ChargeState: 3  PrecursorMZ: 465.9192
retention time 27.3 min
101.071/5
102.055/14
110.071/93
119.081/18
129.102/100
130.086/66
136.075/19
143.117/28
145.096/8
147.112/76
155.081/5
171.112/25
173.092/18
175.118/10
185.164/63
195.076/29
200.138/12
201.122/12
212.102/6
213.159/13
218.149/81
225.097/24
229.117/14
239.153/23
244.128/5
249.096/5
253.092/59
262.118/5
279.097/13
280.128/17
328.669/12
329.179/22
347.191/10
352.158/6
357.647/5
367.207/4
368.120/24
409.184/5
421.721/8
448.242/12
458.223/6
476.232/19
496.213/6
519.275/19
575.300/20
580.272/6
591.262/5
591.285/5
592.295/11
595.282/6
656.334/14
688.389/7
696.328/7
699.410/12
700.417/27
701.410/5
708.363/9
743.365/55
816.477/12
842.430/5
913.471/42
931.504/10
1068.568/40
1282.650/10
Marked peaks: y1 +K 147.11, y2 +A 218.15, y3 +E 347.19, y4 +E 476.23, y5 +V 575.30, y6 +I 688.39, y7 +K 816.48, y8 +D 931.50, y9 +H 1068.57, y10++ +D 592.30, y11 +V 1282.65, b2 +LV 213.16, b5 +DHD 580.27, b6 +K 708.36, y1-H2O 129.10, y1-NH3 130.09, y2-H2O 200.14, y2-NH3 201.12, y3-H2O 329.18, y4-H2O 458.22, a2 185.16, DH-CO internal 225.10, VE internal 229.12, DK internal 244.13, DH internal 253.09, VDH internal 352.16, DHD internal 368.12, DHDK internal 496.21, Imm-E 102.06, Imm-H 110.07
Peptide: LVDHDKIVEEAK
Certainty: 0.99
Other possibilities: nothing close
Formula: C61H102N16O21; Monoisotopic mass: 1394.7405 Da; Matched intensity: 64%; Bond coverage: 11 of 11; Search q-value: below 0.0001; Protein: ATP-dependent protease ATPase subunit HslU (hslU, A0AA87NNZ1); Protein positions: 275-286; Stretches of unproven order: none
Probably co-isolated: NPTAVAVSHATEAK (3+, m/z 465.91): b2 212.10, y5 519.28, y6 656.33, y7 743.37, y8 842.43, y9 913.47

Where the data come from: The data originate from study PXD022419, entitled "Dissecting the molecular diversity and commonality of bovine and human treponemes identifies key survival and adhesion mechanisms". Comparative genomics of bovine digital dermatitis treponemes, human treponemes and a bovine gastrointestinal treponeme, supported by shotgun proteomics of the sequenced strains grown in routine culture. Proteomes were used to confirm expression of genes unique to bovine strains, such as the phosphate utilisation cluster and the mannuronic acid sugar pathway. Sample conditions: material: cell pellet. Cleavage enzyme: trypsin. Run on Q Exactive.